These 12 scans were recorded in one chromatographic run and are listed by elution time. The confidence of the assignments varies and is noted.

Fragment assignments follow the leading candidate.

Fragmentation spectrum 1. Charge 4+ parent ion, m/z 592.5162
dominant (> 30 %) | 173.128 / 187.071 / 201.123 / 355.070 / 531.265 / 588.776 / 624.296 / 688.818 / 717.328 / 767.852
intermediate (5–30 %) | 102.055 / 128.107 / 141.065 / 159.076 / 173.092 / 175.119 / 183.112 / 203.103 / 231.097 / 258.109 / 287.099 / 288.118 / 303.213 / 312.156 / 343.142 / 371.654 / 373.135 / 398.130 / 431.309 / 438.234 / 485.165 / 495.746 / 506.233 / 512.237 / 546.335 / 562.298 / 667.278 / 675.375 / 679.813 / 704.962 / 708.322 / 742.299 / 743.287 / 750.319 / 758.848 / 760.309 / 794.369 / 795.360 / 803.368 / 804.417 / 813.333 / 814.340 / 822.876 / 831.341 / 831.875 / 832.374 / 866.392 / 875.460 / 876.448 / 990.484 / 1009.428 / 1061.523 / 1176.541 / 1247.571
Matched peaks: 102.055 = immonium E, 141.065 = internal TG-H2O, 159.076 = internal TG, 173.092 = internal AT, 173.128 = a2, 175.119 = y1, 183.112 = b2-H2O, 187.071 = internal GE, 201.123 = b2, 203.103 = internal TE-CO, 231.097 = internal TE, 258.109 = internal GEA, 287.099 = internal N[+0.9840]GN, 288.118 = internal TGE, 303.213 = y2, 312.156 = b3-H2O, 373.135 = internal GEAD, 431.309 = y3, 438.234 = y7++, 495.746 = y8++, 512.237 = y14+++, 531.265 = y9++, 546.335 = y4, 588.776 = y10++, 624.296 = y11++, 675.375 = y5, 679.813 = y12-H2O++, 688.818 = y12++, 708.322 = y13-H2O++, 717.328 = y13++, 742.299 = b8-H2O, 743.287 = b8-NH3, 758.848 = y14-H2O++, 760.309 = b8, 767.852 = y14++, 794.369 = y15-H2O++, 803.368 = y15++, 804.417 = y6, 813.333 = b9-H2O, 814.340 = b9-H2O 13C, 822.876 = y16-H2O++, 831.341 = b9, 831.875 = y16++, 832.374 = y16++ 13C, 866.392 = y17-H2O++, 875.460 = y7, 990.484 = y8, 1009.428 = y20-H2O++, 1061.523 = y9, 1176.541 = y10
Call: VTEN[+0.9840]GNSGATGEADADAEEDKKR picked at isotope +2
Assignment confidence: likely, 75%
Lower-ranked matches: VTENGN[+0.9840]SGATGEADADAEEDKKR picked at isotope +2 [long shot, 15%]

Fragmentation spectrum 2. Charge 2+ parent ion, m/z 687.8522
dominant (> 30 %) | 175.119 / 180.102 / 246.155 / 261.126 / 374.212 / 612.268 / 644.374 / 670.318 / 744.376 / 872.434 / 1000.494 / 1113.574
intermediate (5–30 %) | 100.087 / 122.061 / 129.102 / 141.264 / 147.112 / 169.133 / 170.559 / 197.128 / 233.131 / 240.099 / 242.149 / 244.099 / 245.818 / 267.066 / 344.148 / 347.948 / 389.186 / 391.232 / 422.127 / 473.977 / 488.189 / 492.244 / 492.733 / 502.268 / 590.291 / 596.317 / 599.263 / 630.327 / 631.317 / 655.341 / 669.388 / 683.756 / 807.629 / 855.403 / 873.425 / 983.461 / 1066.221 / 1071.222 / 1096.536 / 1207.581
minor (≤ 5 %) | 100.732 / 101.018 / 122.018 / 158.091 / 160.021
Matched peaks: 158.091 = y1-NH3, 175.119 = y1, 197.128 = b2-CH4SO, 233.131 = a2, 242.149 = internal IQ, 246.155 = y2, 261.126 = b2, 374.212 = b3, 389.186 = internal M[+15.9949]IQ, 502.268 = b4, 630.327 = b5, 744.376 = b6, 855.403 = b7-NH3, 872.434 = b7, 983.461 = b8-NH3, 1000.494 = b8, 1113.574 = y9
Call: IM[+15.9949]IQQNQQQAR picked at isotope +1
Assignment confidence: near certain, 99%
Monoisotopic mass: 1372.6881 Da
Matched intensity: 52%
Backbone bonds with an ion: 9 of 10

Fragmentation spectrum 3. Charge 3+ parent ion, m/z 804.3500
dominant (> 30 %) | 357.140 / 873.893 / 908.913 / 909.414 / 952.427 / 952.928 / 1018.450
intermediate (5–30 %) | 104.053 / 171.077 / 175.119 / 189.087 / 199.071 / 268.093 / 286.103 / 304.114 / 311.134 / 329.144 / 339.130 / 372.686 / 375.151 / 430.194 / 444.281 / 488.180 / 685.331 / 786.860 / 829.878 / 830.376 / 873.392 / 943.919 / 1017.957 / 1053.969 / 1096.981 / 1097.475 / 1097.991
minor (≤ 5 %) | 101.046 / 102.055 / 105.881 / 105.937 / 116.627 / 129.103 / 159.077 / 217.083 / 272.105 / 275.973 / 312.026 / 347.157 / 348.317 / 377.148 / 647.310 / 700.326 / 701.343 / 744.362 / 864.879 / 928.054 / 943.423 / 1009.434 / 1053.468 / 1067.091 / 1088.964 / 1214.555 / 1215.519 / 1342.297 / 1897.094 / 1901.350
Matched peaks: 102.055 = a1, 104.053 = immonium M, 159.077 = internal SA, 175.119 = y1, 189.087 = a2, 199.071 = b2-H2O, 217.083 = b2, 286.103 = b3-H2O, 304.114 = b3, 347.157 = a4, 357.140 = b4-H2O, 372.686 = y7++, 375.151 = b4, 377.148 = internal SSAM, 488.180 = b5-H2O, 647.310 = y6, 685.331 = y13++, 744.362 = y7, 829.878 = y16++, 830.376 = y16++ 13C, 864.879 = y17-NH3++, 873.392 = y17++, 873.893 = y17++ 13C, 908.913 = y18++, 909.414 = y18++ 13C, 943.423 = y19-H2O++, 943.919 = y19-NH3++, 952.427 = y19++, 952.928 = y19++ 13C, 1009.434 = y20-NH3++, 1017.957 = y20++, 1018.450 = y20++ 13C, 1053.468 = y21++, 1053.969 = y21++ 13C, 1096.981 = y22++, 1097.475 = y22++ 13C
Call: ESSAMSASSSDRPGSNNPQAGSER picked at isotope +2
Assignment confidence: very likely, 85%
Monoisotopic mass: 2408.0259 Da
Matched intensity: 82%
Backbone bonds with an ion: 11 of 23

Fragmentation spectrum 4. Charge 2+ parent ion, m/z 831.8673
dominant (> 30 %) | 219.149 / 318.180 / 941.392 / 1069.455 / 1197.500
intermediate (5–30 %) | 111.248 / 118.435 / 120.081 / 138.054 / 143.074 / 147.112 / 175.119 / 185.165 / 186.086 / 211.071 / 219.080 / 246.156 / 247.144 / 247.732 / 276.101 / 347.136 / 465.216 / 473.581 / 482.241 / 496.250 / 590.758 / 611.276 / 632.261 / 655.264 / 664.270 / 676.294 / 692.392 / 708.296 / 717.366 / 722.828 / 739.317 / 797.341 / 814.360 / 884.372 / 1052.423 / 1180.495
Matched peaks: 120.081 = immonium F, 175.119 = y1, 186.086 = internal QG, 219.080 = internal AM[+15.9949], 219.149 = a2, 246.156 = y2, 247.144 = b2, 276.101 = internal M[+15.9949]Q, 318.180 = b3, 347.136 = internal AM[+15.9949]Q, 465.216 = b4, 496.250 = y4, 611.276 = y5, 664.270 = y12-NH3++, 676.294 = y13-CH4SO++, 708.296 = y13++, 797.341 = y7, 884.372 = y8, 941.392 = y9, 1052.423 = y10-NH3, 1069.455 = y10, 1180.495 = y11-NH3, 1197.500 = y11
Call: VFAM[+15.9949]QQGSGEDSYAR picked at isotope +1
Assignment confidence: near certain, 99%
Monoisotopic mass: 1660.7151 Da
Matched intensity: 75%
Backbone bonds with an ion: 11 of 14

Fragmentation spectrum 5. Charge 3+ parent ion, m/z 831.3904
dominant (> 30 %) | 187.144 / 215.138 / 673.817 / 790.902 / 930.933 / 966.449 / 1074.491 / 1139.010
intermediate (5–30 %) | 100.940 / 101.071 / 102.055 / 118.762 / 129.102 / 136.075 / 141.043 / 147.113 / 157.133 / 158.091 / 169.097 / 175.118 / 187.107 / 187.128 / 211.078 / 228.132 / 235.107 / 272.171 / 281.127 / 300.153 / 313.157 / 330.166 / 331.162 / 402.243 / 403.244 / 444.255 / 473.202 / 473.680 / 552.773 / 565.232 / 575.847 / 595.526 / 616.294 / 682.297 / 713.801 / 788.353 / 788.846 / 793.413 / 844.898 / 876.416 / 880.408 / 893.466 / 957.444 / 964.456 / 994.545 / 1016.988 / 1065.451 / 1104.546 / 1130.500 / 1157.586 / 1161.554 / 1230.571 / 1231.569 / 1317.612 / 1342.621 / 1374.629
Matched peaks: 102.055 = immonium E, 158.091 = y1-NH3, 175.118 = y1, 187.144 = a2, 215.138 = b2, 228.132 = internal LN, 272.171 = y2, 673.817 = y12++, 788.353 = y14++, 844.898 = y15++, 880.408 = y16++, 930.933 = y17++, 957.444 = y18-H2O++, 966.449 = y18++, 1016.988 = y19++, 1074.491 = y20++, 1130.500 = y21-NH3++, 1139.010 = y21++, 1374.629 = b14
Call: TLEDTATALNDSAAETSREENPR picked at isotope +1
Assignment confidence: near certain, 99%
Monoisotopic mass: 2490.1470 Da
Matched intensity: 55%
Backbone bonds with an ion: 12 of 22

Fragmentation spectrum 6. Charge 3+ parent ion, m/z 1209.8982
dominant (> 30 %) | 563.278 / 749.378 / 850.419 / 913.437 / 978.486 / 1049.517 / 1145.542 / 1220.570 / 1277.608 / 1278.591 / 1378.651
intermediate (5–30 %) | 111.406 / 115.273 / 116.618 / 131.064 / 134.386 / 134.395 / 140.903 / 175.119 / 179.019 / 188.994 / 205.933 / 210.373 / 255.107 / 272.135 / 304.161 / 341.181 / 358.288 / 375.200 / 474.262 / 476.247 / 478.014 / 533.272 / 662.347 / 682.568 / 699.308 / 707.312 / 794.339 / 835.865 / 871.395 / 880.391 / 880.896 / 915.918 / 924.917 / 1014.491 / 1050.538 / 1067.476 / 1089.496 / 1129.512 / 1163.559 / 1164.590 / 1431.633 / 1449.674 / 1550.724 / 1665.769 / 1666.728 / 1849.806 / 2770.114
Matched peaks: 175.119 = y1, 255.107 = b2-NH3, 272.135 = b2, 304.161 = y2, 375.200 = y3, 476.247 = y4, 563.278 = y5, 662.347 = y6, 699.308 = b6, 707.312 = b14-H2O++, 749.378 = y7, 794.339 = b16-H2O++, 850.419 = y8, 880.391 = b18-H2O++, 880.896 = b18-H2O++ 13C, 913.437 = b8, 915.918 = b19-H2O++, 924.917 = b19++, 978.486 = y9, 1014.491 = b9, 1049.517 = y10, 1089.496 = b22++, 1129.512 = b10, 1145.542 = y11-H2O, 1163.559 = y11, 1220.570 = y12, 1277.608 = y13, 1378.651 = y14, 1431.633 = b14, 1449.674 = y15, 1550.724 = y16, 1665.769 = y17
Call: DRPSNETLTDGGSTSSTAALDTATGGNAQTSVSTAER picked at isotope +1
Assignment confidence: near certain, 99%
Monoisotopic mass: 3625.6576 Da
Matched intensity: 74%
Backbone bonds with an ion: 24 of 36

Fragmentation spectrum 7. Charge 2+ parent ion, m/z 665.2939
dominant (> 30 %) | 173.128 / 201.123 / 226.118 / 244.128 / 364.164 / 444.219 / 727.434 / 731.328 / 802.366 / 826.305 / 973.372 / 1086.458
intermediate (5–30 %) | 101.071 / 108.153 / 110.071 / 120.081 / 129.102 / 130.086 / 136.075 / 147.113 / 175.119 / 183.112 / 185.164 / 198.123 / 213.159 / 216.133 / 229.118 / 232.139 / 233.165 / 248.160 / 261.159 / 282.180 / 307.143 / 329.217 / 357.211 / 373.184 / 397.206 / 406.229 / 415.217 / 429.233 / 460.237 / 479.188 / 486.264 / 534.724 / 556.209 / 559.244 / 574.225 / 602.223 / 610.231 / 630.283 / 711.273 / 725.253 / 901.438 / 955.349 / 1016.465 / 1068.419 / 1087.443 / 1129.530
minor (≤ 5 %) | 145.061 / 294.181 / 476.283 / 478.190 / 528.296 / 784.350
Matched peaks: 120.081 = immonium F, 129.102 = y1-H2O, 130.086 = y1-NH3, 145.061 = b2, 147.113 = y1, 185.164 = internal VL-CO, 213.159 = internal VL, 216.133 = a3, 226.118 = b3-H2O, 233.165 = internal LF-CO, 244.128 = b3, 261.159 = internal LF, 307.143 = y2, 329.217 = a4, 357.211 = b4, 364.164 = y3, 478.190 = y8-H2O++, 479.188 = y4, 534.724 = y9-H2O++, 610.231 = y5, 725.253 = y6, 826.305 = y7, 973.372 = y8, 1086.458 = y9
Call: GSVLFTDMDGC[+57.0215]K
Assignment confidence: near certain, 99%
Monoisotopic mass: 1328.5741 Da
Precursor mass error: -0.6 ppm
Matched intensity: 52%
Backbone bonds with an ion: 10 of 11
Peptide ends: one end was not made by the enzyme

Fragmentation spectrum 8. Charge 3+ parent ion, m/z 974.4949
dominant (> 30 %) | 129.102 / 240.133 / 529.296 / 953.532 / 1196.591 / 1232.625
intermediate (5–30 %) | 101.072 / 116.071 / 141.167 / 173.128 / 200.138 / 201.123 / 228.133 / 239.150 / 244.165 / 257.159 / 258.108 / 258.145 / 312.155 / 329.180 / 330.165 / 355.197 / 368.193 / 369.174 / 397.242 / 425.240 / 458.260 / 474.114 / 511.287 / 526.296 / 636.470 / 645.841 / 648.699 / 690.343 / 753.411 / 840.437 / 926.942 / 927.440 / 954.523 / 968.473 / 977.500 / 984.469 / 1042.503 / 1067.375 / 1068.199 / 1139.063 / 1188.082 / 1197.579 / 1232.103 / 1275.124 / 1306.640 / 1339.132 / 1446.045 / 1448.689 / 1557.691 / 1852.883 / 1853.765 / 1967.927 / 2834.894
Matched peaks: 101.072 = immonium Q, 116.071 = y1, 173.128 = a2, 200.138 = internal KA, 201.123 = b2, 240.133 = internal EK-H2O, 244.165 = y2, 257.159 = internal QK, 258.108 = internal EQ, 258.145 = internal EK, 312.155 = b3-H2O, 329.180 = internal EKA, 330.165 = b3, 355.197 = y3-NH3, 425.240 = internal PDVI, 458.260 = b4, 511.287 = b5-H2O, 529.296 = b5, 840.437 = b8, 926.942 = y16-H2O++, 927.440 = y8-H2O, 953.532 = b9, 968.473 = parent-NH3+++, 984.469 = y17++, 1042.503 = y9, 1139.063 = y20-H2O++, 1188.082 = y21-NH3++, 1196.591 = y21++, 1232.103 = y22++, 1275.124 = b23++, 1852.883 = y16-H2O, 1967.927 = y17
Call: TVEKAPDVIPVVDEEEKPEESVEQKP picked at isotope +1
Assignment confidence: very likely, 90%
Monoisotopic mass: 2919.4601 Da
Matched intensity: 63%
Backbone bonds with an ion: 10 of 25

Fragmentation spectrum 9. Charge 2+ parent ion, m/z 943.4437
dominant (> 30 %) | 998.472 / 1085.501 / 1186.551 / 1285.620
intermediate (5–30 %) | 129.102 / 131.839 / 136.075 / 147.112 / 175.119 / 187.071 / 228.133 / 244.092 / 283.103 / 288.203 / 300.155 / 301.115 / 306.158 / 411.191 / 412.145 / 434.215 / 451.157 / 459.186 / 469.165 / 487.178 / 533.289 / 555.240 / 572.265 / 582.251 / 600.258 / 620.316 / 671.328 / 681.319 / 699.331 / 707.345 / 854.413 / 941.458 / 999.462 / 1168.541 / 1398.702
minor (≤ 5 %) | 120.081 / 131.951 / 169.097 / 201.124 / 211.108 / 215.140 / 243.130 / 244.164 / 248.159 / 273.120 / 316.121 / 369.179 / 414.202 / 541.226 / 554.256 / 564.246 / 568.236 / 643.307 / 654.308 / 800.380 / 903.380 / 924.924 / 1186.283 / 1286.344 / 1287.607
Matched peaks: 120.081 = immonium F, 175.119 = y1, 187.071 = internal GE, 201.124 = internal VT, 228.133 = internal VQ, 244.092 = internal GGE, 273.120 = a4, 283.103 = b4-H2O, 300.155 = internal GEI, 301.115 = b4, 306.158 = y2, 434.215 = y3, 459.186 = a6, 469.165 = b6-H2O, 487.178 = b6, 533.289 = y4, 572.265 = a7, 582.251 = b7-H2O, 600.258 = b7, 620.316 = y5, 643.307 = y12++, 681.319 = b8-H2O, 699.331 = b8, 707.345 = y6, 800.380 = b9, 854.413 = y7, 941.458 = y8, 998.472 = y9, 1085.501 = y10, 1168.541 = y11-H2O, 1186.551 = y11, 1285.620 = y12, 1398.702 = y13
Call: GGGEGEIVTSGSFSSVQMR picked at isotope +1
Assignment confidence: near certain, 99%
Monoisotopic mass: 1883.8683 Da
Matched intensity: 78%
Backbone bonds with an ion: 14 of 18

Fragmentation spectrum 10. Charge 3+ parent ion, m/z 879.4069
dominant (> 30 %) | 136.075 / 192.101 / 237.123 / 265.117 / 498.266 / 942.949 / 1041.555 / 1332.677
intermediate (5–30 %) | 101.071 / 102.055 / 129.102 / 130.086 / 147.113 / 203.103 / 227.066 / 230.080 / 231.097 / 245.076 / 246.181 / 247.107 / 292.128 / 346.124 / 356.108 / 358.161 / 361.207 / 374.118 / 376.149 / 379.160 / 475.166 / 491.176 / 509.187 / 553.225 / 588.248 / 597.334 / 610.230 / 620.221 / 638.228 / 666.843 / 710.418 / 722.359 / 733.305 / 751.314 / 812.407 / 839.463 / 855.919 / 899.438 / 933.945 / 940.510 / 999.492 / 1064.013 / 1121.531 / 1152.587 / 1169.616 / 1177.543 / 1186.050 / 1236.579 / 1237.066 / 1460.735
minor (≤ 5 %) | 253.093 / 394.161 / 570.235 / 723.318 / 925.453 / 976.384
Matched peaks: 101.071 = immonium Q, 102.055 = immonium E, 129.102 = y1-H2O, 130.086 = y1-NH3, 136.075 = immonium Y, 147.113 = y1, 203.103 = internal TT, 227.066 = internal ED-H2O, 231.097 = internal TE, 237.123 = a2, 245.076 = internal ED, 246.181 = y2, 247.107 = b2-H2O, 253.093 = internal HD, 265.117 = b2, 292.128 = internal YQ, 346.124 = internal TED, 356.108 = internal EDE-H2O, 358.161 = internal DEI, 361.207 = y3, 374.118 = internal EDE, 376.149 = b3-H2O, 379.160 = internal SYQ, 394.161 = b3, 475.166 = internal TEDE, 491.176 = b4-H2O, 498.266 = y4, 509.187 = b4, 597.334 = y5, 620.221 = b5-H2O, 638.228 = b5, 666.843 = y11++, 710.418 = y6, 722.359 = y12-NH3++, 723.318 = a6, 733.305 = b6-H2O, 751.314 = b6, 812.407 = y13++, 839.463 = y7, 855.919 = y14++, 899.438 = y15++, 933.945 = y16-H2O++, 940.510 = y8, 942.949 = y16++, 999.492 = y17++, 1041.555 = y9, 1064.013 = y18++, 1121.531 = y19++, 1152.587 = y10-NH3, 1169.616 = y10, 1177.543 = y20-NH3++, 1186.050 = y20++, 1236.579 = y21++, 1332.677 = y11, 1460.735 = y12
Call: YTEDEISSSYQYQTTELVHDVK picked at isotope +1
Assignment confidence: near certain, 99%
Monoisotopic mass: 2634.1973 Da
Matched intensity: 92%
Backbone bonds with an ion: 21 of 21

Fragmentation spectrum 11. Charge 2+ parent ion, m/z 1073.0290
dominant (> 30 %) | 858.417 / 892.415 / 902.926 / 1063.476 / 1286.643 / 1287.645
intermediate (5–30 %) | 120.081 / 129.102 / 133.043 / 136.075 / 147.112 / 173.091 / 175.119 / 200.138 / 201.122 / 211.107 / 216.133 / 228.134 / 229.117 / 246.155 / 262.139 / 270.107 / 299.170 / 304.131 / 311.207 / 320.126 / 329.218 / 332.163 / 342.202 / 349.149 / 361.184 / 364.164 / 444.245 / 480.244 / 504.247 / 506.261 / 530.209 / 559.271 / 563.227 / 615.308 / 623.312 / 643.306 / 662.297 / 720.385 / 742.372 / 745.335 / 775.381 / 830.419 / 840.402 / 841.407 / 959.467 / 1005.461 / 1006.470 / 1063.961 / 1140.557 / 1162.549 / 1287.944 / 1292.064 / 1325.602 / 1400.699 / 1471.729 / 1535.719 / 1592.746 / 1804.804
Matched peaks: 129.102 = y1-H2O, 147.112 = y1, 216.133 = b2, 262.139 = y2, 311.207 = b3-H2O, 329.218 = b3, 342.202 = internal EIV, 444.245 = b4, 559.271 = b5, 563.227 = y5, 662.297 = y6, 745.335 = b7, 775.381 = y7, 830.419 = a8, 840.402 = b8-H2O, 841.407 = b8-H2O 13C, 858.417 = b8, 1005.461 = y9, 1006.470 = y9 13C, 1286.643 = y12, 1287.645 = y12 13C
Call: SKLDDDAIPALTEIVGDEDK picked at isotope +1
Assignment confidence: very likely, 90%
Monoisotopic mass: 2143.0532 Da
Matched intensity: 41%
Backbone bonds with an ion: 12 of 19

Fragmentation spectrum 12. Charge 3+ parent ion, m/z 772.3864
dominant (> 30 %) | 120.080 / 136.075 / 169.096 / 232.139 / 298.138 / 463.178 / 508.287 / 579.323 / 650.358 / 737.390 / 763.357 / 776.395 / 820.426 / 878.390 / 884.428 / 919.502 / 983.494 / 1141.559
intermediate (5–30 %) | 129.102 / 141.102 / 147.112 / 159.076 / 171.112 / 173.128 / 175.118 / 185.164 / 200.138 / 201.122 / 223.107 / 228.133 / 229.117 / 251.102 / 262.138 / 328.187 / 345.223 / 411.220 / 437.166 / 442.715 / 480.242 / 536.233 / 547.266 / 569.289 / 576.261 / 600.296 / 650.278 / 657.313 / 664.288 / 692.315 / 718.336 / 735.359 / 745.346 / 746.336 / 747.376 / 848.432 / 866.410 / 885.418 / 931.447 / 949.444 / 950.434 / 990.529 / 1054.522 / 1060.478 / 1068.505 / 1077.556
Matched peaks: 136.075 = immonium Y, 141.102 = internal PA-CO, 159.076 = internal SA, 169.096 = internal PA, 171.112 = internal AV, 173.128 = internal LS-CO, 175.118 = y1, 200.138 = internal NI-CO, 201.122 = internal LS, 223.107 = a2, 228.133 = internal NI, 232.139 = y2, 251.102 = b2, 298.138 = internal PAE, 345.223 = y3, 411.220 = internal IPAE, 437.166 = b4, 442.715 = y8++, 508.287 = y4, 536.233 = b5, 569.289 = internal PAELSA, 579.323 = y5, 650.278 = b6, 650.358 = y6, 735.359 = a7, 737.390 = y7, 745.346 = b7-H2O, 746.336 = b7-NH3, 763.357 = b7, 776.395 = y15++, 820.426 = y8-CH4SO, 866.410 = y8-H2O, 884.428 = y8, 931.447 = b9, 983.494 = y9, 990.529 = y10-CH4SO, 1054.522 = y10, 1060.478 = b10, 1077.556 = y11-CH4SO, 1141.559 = y11
Call: YSADVNIPAELSAVM[+15.9949]SAAYIGR picked at isotope +1
Assignment confidence: near certain, 99%
Monoisotopic mass: 2313.1311 Da
Matched intensity: 71%
Backbone bonds with an ion: 18 of 21

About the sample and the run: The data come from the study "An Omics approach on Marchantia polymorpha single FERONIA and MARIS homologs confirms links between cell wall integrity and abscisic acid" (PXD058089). The sample was sourced from Marchantia polymorpha. The study compares Marchantia polymorpha knock-down mutants of the FERONIA homolog (Mpfer-1) and the MARIS homolog (Mpmri-1) with wild-type Tak-1 and Tak-2 by transcriptomics and proteomics. It asks how these cell wall integrity components regulate defense and abscisic acid responses. Experimental condition: run type: fraction series; material: thallus with rhizoids; pooled conditions: Tak-1, Tak-2, Mpfer-1, Mpmri-1; extract: strong cation exchange fractionation; fraction: SCX fraction 5. The peptides result from digestion with trypsin. Instrument: Q Exactive Plus (fragmentation by HCD).